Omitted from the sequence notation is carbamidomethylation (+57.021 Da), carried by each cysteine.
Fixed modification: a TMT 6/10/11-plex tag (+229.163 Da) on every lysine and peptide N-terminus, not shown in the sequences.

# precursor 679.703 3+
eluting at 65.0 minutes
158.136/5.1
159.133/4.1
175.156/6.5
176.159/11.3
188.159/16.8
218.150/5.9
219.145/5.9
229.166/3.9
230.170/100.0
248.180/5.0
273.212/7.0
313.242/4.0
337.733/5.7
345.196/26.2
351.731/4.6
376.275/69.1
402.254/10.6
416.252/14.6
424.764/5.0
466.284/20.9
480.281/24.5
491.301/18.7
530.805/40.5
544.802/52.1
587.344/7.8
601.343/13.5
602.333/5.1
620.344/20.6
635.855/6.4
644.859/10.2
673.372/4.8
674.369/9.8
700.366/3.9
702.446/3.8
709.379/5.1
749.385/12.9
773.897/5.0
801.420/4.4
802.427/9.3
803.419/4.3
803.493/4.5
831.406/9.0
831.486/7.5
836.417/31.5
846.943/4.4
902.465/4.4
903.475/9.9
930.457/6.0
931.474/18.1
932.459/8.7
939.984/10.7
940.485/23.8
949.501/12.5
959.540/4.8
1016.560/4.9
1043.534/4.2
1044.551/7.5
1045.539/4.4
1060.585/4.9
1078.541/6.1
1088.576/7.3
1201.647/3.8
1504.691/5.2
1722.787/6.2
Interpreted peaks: 376.28 y1, 491.30 y2, 620.34 y3, 749.39 y4, 836.42 y5, 949.50 y6, 1078.54 y7, 345.20 b1, 351.73 b2^2+, 416.25 b3^2+, 480.28 b4^2+, 544.80 b5^2+, 601.34 b6^2+, 644.86 b7^2+, 709.38 b8^2+, 773.90 b9^2+, 602.33 y3-H2O, 635.86 b7-H2O^2+, 803.49 a3, 230.17 whole tag
Proposed sequence: DKEQELSEEDK, 0.99
Modifications: only the fixed ones | Monoisotopic mass: 2036.0882 Da | Matched intensity: 55% | From protein: 26S proteasome non-ATPase regulatory subunit 2 (PSMD2, Q13200) | Taxon: Homo sapiens | Observed mass: 2036.087 Da

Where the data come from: Organism(s): Homo sapiens. Digestion protease: trypsin. MS used: Q Exactive.